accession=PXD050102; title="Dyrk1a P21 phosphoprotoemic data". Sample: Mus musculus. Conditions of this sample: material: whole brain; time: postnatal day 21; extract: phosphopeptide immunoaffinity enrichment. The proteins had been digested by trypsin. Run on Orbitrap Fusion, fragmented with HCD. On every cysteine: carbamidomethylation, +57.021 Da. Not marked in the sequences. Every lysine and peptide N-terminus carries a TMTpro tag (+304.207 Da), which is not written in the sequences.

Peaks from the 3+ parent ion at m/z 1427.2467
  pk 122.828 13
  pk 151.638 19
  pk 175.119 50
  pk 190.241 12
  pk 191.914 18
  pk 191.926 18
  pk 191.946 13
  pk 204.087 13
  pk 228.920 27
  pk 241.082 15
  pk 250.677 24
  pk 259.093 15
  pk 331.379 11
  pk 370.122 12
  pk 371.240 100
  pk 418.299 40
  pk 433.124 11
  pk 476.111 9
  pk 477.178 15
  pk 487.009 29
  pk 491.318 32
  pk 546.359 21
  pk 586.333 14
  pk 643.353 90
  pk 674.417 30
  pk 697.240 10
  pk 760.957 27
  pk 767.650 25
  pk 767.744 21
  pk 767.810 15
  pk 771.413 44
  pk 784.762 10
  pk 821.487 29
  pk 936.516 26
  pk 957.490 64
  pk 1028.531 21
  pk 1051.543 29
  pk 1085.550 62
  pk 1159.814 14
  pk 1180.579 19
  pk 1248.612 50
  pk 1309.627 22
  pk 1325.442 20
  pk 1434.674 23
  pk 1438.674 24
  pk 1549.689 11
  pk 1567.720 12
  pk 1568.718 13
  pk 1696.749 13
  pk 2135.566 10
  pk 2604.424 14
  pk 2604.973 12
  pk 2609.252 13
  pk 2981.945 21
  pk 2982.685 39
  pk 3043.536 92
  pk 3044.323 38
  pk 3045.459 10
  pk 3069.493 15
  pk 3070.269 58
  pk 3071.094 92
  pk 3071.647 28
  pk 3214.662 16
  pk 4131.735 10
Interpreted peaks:
* 175.119 = y(1)
* 241.082 = internal EE-H2O
* 259.093 = internal EE
* 371.240 = y(3)
* 418.299 = b(1)
* 546.359 = b(2)
* 586.333 = y(5)
* 643.353 = y(6)
* 674.417 = b(3)
* 771.413 = y(7)
* 821.487 = b(4)
* 936.516 = b(5)
* 957.490 = y(8)
* 1028.531 = y(9)
* 1051.543 = b(6)
* 1085.550 = y(10)
* 1180.579 = b(7)
* 1248.612 = y(11)
* 1309.627 = b(8)
* 1434.674 = y(13)
* 1438.674 = b(9)
* 1549.689 = y(14)
* 1567.720 = b(10)
* 1568.718 = b(10) 13C
* 1696.749 = b(11)
Assignment: IQQFDDEEEEEEEGQGS[+79.9663]AES[+79.9663]DGEYGAWQGSQPVR
Certainty: 99%
Other candidates: nothing close
Modifications: phosphorylation on S17 and phosphorylation on S20
Molecular formula: C166[13C]7H254N44[15N]2O77P2
Calculated monoisotopic mass: 4278.7025 Da
Mass error: +3.7 ppm
Explained intensity: 49%
Bond coverage: 22 of 33
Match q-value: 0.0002
Organism: Mus musculus
Order not fixed by the main ion series: E12-S20, G22-E23, S30-Q31, P32-V33